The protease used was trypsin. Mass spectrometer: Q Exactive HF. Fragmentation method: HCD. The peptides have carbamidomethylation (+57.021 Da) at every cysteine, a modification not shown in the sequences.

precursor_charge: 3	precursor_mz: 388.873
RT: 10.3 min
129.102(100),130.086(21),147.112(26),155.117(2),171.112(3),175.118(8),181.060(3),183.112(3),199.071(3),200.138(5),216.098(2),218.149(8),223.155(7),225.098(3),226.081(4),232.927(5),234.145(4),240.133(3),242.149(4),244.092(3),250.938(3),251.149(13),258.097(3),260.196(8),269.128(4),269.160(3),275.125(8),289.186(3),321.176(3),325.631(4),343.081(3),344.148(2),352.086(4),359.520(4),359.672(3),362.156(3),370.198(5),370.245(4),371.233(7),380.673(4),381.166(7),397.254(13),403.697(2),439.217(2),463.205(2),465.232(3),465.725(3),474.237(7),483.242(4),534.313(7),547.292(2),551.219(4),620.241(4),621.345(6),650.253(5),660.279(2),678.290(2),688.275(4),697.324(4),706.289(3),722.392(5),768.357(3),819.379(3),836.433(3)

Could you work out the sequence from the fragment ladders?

Precursor: m/z 388.873; charge: 3+; neutral mass: 1163.597 Da.

Beginning at water plus a proton (19.018), read the y ions from the C-terminus:
y1 147.112: +128.094 = K
y2 260.196: +113.084 = L/I
y3 397.254: +137.058 = H
y4 534.313: +137.059 = H
y5 621.345: +87.032 = S
y6 722.392: +101.047 = T
y7 836.433: +114.041 = N
The gap from the last y ion to the whole peptide (MH+) is 328.17, which corresponds to an unread stretch

b ions in order from the N-terminus, measured from a proton (1.007):
b2 200.138: +199.131 = a gap (could be A + K, in either order)
b(n) 768.357: +568.219 = an unread stretch
From the final b ion to the full peptide (MH+, water subtracted): 378.24 = an unread stretch

Between the cleavages of b 200.138 and y 836.433, by the precursor mass: 129.04 = E

Together the steps give [199.131]ENTSHHLK, with each open stretch written as its mass. Each L may be isoleucine.

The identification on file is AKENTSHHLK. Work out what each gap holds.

Gap 199.131 -> AK (199.132)
Peptide mass: 1163.605 Da (calculated).

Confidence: 99%
Identified fragments: 147.112 -> y1 | 260.196 -> y2 | 397.254 -> y3 | 534.313 -> y4 | 621.345 -> y5 | 722.392 -> y6 | 836.433 -> y7 | 483.242 -> y8^2 | 547.292 -> y9^2 | 200.138 -> b2 | 768.357 -> b7 | 129.102 -> y1-H2O | 130.086 -> y1-NH3 | 474.237 -> y8-H2O^2 | 183.112 -> b2-NH3 | 344.148 -> SHH-H2O internal | 362.156 -> SHH internal | 463.205 -> TSHH internal